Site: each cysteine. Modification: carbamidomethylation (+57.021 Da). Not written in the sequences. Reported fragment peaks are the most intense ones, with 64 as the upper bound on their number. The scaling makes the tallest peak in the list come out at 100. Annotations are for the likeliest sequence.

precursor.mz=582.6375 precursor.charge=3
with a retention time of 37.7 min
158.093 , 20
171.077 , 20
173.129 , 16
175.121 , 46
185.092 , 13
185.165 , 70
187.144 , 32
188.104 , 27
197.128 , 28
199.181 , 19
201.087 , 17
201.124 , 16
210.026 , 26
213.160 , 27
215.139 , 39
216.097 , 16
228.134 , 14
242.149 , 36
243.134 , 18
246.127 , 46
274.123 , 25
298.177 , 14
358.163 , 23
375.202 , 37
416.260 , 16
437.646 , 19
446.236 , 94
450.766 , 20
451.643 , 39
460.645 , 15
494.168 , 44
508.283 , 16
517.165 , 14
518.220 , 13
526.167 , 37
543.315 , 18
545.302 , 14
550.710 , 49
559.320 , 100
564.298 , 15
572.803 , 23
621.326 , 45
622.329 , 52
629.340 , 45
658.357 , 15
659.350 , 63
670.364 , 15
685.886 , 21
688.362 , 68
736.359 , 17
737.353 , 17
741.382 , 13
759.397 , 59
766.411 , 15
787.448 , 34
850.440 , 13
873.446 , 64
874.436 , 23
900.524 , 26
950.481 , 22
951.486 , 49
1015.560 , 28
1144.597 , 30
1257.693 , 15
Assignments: 873.446 precursor^2+, 659.350 y5, 175.121 y1, 629.340 y10^2+, 787.448 y6, 1144.597 y9, 1015.560 y8, 188.104 a2, 900.524 y7, 358.163 IED internal, 572.803 y9^2+, 685.886 y11^2+, 450.766 y7^2+, 158.093 y1-17, 508.283 y8^2+, 216.097 b2, 416.260 y3, 1257.693 y10, 564.298 y9-17^2+, 545.302 y4
Top hit: NTCIIEDLKNELQR (90%)
Molecular formula: C72H124N22O26S | Mass error: +7.4 ppm | Share of listed intensity explained: 29% | Bonds covered: 11 of 13 | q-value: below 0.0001 | Taxon: Homo sapiens | Precursor neutral mass: 1744.891 Da

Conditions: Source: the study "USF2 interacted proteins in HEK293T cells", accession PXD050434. The sample material stems from Homo sapiens. Recorded for this sample: strain: HEK293T; material: cells; genotype: overexpression of GFP-USF2; treatment: GFP-Trap pull-down (bait GFP-USF2); extract: GFP-Trap eluate. The digestion used trypsin. Tandem mass spectra were obtained on Orbitrap Exploris 240 by means of HCD fragmentation.